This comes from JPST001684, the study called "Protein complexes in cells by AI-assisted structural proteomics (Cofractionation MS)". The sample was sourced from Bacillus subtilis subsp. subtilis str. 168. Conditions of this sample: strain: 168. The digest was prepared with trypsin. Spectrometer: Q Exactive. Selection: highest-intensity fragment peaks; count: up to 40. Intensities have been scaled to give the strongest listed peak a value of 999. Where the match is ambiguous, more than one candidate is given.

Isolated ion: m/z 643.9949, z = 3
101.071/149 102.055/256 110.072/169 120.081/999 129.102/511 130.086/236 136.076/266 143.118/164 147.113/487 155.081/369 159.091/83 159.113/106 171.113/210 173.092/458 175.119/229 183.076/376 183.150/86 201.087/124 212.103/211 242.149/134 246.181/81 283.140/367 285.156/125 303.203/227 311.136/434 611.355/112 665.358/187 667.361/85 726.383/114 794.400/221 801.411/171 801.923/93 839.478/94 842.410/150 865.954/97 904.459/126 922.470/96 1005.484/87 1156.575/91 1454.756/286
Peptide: EAGAFIDRYLESFQGVK
Assignment confidence: 0.99
Mods: none | Molecular formula: C88H132N22O27 | Calculated mass: 1928.9632 Da | Intensity explained: 66% | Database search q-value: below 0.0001 | Source protein: DNA polymerase I (polA, O34996) | Observed mass: 1928.963 Da
Peak annotations:
120.08  immonium F
129.10  y1-H2O+
147.11  y1+
173.09  a2+
311.14  b4-H2O+
183.08  b2-H2O+
1454.76  y12+
136.08  immonium Y
102.06  a1+
130.09  y1-NH3+
303.20  y3+
794.40  y7+
665.36  y6+
801.41  y13++
842.41  b8-H2O+
101.07  immonium Q
285.16  internal QGV
201.09  b2+
1005.48  b9-H2O+
246.18  y2+